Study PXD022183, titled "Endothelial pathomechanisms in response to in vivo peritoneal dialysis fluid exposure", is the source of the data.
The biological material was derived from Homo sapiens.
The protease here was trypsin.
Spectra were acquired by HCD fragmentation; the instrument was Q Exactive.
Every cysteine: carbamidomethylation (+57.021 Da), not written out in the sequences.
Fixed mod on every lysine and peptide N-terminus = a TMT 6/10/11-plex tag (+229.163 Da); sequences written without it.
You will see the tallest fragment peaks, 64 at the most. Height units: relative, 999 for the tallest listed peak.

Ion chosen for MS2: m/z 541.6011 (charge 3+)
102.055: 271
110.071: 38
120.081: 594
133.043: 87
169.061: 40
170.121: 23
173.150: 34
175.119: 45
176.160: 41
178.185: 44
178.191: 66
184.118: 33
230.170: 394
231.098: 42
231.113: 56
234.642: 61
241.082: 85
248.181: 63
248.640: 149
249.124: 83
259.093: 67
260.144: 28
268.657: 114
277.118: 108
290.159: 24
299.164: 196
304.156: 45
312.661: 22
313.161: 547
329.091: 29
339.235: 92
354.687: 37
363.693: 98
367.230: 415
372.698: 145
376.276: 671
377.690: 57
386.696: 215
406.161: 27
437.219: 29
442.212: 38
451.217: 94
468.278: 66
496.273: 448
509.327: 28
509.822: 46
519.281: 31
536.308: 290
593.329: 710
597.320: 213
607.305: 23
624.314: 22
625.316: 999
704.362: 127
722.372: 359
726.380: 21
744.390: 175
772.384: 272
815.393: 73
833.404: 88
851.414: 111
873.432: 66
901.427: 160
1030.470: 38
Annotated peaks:
- immonium E, 102.055
- immonium H, 110.071
- immonium F, 120.081
- immonium C(cam), 133.043
- b1^2, 184.118
- whole tag, 230.170
- EE-28 internal, 231.098
- EE-18 internal, 241.082
- b2^2, 248.640
- EF-28 internal, 249.124
- EE internal, 259.093
- y2-17^2, 260.144
- y2^2, 268.657
- EF internal, 277.118
- b3-18^2, 304.156
- b3^2, 313.161
- a1, 339.235
- b1, 367.230
- y1, 376.276
- b4-18^2, 377.690
- b4^2, 386.696
- EEF internal, 406.161
- b5-18^2, 442.212
- b5^2, 451.217
- a2, 468.278
- b2, 496.273
- y2-17, 519.281
- y2, 536.308
- y3, 593.329
- a3, 597.320
- b3-18, 607.305
- b3, 625.316
- y4-18, 704.362
- y4, 722.372
- a4, 744.390
- b4, 772.384
- y5-18, 833.404
- y5, 851.414
- a5, 873.432
- b5, 901.427
- b6, 1030.470
Assignment: HEEFEEGCK, probability 99%
Chemical formula: C64[13C]8H109N15[15N]2O23S | Monoisotopic mass: 1621.7812 Da | Precursor mass error: +0.2 ppm | Explained intensity: 87% | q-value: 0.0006